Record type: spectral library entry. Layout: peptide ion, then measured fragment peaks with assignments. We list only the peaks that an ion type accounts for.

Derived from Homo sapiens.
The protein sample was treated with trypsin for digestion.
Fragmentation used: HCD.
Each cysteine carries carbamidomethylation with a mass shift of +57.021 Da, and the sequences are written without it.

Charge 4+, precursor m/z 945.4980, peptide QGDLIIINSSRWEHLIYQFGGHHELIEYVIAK
- 110.072[46] "imm. H"
- 129.102[53] "y1-H2O"
- 130.086[32] "y1-NH3"
- 136.076[31] "imm. Y"
- 147.113[43] "y1"
- 168.077[18] "b2-H2O"
- 169.061[18] "b2-NH3"
- 186.087[18] "b2"
- 199.180[22] "int LI-CO"
- 200.139[20] "y2-H2O"
- 218.150[81] "y2"
- 227.175[17] "int LI"
- 283.103[82] "b3-H2O"
- 284.085[40] "b3-NH3"
- 286.140[23] "int GDL"
- 301.114[71] "b3"
- 331.234[64] "y3"
- 386.203[18] "a4"
- 396.188[43] "b4-H2O"
- 397.171[100] "b4-NH3"
- 414.198[41] "b4"
- 430.302[21] "y4"
- 509.273[34] "b5-H2O"
- 510.257[80] "b5-NH3"
- 527.284[20] "b5"
- 593.365[31] "y5"
- 607.842[21] "y10^2"
- 623.341[25] "b6-NH3"
- 722.409[19] "y6"
- 816.416[21] "b14-H2O^2"
- 816.913[40] "b14-NH3^2"
- 835.490[17] "y7"
- 929.988[21] "b16-NH3^2"
- 941.246[44] "precursor-NH3^4"
- 941.494[60] "precursor-NH3^4 isotope"
- 948.575[29] "y8"
- 952.486[20] "y16^2"
- 1047.210[20] "y26^3"
- 1077.618[28] "y9"
- 1084.904[22] "y27^3"
- 1085.237[55] "y27^3 isotope"
- 1214.677[33] "y10"
- 1274.641[23] "b22-NH3^2"
Chance of being right: 0.99